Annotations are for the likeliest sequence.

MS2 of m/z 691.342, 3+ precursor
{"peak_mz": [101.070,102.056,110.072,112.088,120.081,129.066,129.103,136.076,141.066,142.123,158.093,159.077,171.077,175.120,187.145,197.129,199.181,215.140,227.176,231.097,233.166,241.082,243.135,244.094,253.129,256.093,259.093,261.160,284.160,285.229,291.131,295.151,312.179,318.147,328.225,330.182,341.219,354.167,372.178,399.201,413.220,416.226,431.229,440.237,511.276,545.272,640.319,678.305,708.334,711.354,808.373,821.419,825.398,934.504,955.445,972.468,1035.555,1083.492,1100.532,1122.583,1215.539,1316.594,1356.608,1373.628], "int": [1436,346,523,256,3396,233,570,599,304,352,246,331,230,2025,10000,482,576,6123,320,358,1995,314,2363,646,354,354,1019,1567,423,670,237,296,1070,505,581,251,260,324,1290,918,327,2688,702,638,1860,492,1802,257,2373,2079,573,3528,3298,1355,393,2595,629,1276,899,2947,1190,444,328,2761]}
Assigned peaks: imm E = 102.06 | imm H = 110.07 | imm R-NH3 = 112.09 | imm F = 120.08 | int(GT-H2O) = 141.07 | y1-NH3 = 158.09 | int(GT) = 159.08 | y1 = 175.12 | a2 = 187.15 | b2-H2O = 197.13 | int(LL-CO) = 199.18 | b2 = 215.14 | int(LL) = 227.18 | int(EE-CO) = 231.10 | int(EE-H2O) = 241.08 | int(LE) = 243.14 | int(DQ) = 244.09 | int(EE) = 259.09 | y2-NH3 = 295.15 | y2 = 312.18 | b3 = 328.23 | int(LEE-H2O) = 354.17 | int(LEE) = 372.18 | y3 = 440.24 | y4 = 511.28 | y5 = 640.32 | y12-H2O²⁺ = 678.31 | y6 = 711.35 | y14²⁺ = 808.37 | y7 = 825.40 | y8-NH3 = 955.45 | y8 = 972.47 | y9-NH3 = 1083.49 | y11 = 1316.59 | y12-NH3 = 1356.61 | y12 = 1373.63
Leading candidate: TLLEEIGTDQFNAEAQHR
ID confidence: 99%
Other contenders: none in contention
Calculated mass: 2070.9970 Da; Explained intensity: 65%; Bond coverage: 13 of 17; Neutral mass: 2071.004 Da; Stretches of unproven order: T1-L2, E5-I6, T8-Q10
Looks chimeric with: IFSTIIYEPGSR (2+), giving b2 = 261.16 | y4 = 416.23 | y5 = 545.27 | y6 = 708.33 | y7 = 821.42 | y8 = 934.50 | y9 = 1035.56 | y10 = 1122.58

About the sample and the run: Comparative genomics of bovine digital dermatitis treponemes, human treponemes and a bovine gastrointestinal treponeme, supported by shotgun proteomics of the sequenced strains grown in routine culture. Proteomes were used to confirm expression of genes unique to bovine strains, such as the phosphate utilisation cluster and the mannuronic acid sugar pathway. Recorded for this sample: material: cell pellet. Proteolysis was carried out with trypsin. MS used: Q Exactive.